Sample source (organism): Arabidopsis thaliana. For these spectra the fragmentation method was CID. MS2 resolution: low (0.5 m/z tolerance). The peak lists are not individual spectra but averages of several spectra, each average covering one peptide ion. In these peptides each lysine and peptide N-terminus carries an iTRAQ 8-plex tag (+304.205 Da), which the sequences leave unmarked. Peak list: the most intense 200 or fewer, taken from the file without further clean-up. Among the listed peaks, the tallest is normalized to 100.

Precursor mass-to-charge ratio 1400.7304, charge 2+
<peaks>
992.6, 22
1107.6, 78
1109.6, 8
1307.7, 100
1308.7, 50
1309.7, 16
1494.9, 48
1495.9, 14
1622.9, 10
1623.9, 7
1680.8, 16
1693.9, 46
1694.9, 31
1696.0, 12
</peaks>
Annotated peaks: b6 (992.6), b7 (1107.6), b9 (1307.7), b9 M+1 (1308.7), y12 (1622.9), y12 M+1 (1623.9), b12 (1680.8), y13 (1693.9), y13 M+1 (1694.9)
Best match: VSQMIEDAEPFEGEALLDAK (0.90)
Bonds covered: 5 of 19
Order not fixed by the main ion series: V1-E6, P10-E12, G13-K20